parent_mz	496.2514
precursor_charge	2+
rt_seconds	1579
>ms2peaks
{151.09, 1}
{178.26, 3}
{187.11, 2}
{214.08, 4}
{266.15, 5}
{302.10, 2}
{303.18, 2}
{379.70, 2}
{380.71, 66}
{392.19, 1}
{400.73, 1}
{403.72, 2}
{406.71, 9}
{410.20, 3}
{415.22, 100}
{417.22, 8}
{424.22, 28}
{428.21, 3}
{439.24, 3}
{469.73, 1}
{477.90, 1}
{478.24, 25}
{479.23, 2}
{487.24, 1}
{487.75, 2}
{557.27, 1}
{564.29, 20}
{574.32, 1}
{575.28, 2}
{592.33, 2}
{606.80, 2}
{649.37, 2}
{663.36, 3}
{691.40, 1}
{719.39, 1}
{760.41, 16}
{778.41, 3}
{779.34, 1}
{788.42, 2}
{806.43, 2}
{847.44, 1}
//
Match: GSSPVFNQR
How sure: 0.99
Error: -0.0 ppm | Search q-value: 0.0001 | Protein: STAGA complex 65 subunit gamma (SUPT7L, O94864) | Protein's organism: Homo sapiens | Neutral mass: 990.488 Da
Annotation:
b3-H2O: 214.08
y2: 303.18
y6^2: 380.71
b5-H2O: 410.20
y7-H2O^2: 415.22
y3: 417.22
y7^2: 424.22
b5: 428.21
precursor-H2O^2: 487.24
b6-H2O: 557.27
y4: 564.29
b6: 575.28
y5: 663.36
y6: 760.41
y7: 847.44

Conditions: The origin of the sample is Homo sapiens. Recorded for this sample: material: brain tumor tissue; clinical group: medulloblastoma; extract: HLA class I immunoprecipitation (W6/32). The experiment did not involve protease digestion of the sample. Instrument: Orbitrap Fusion Lumos, CID.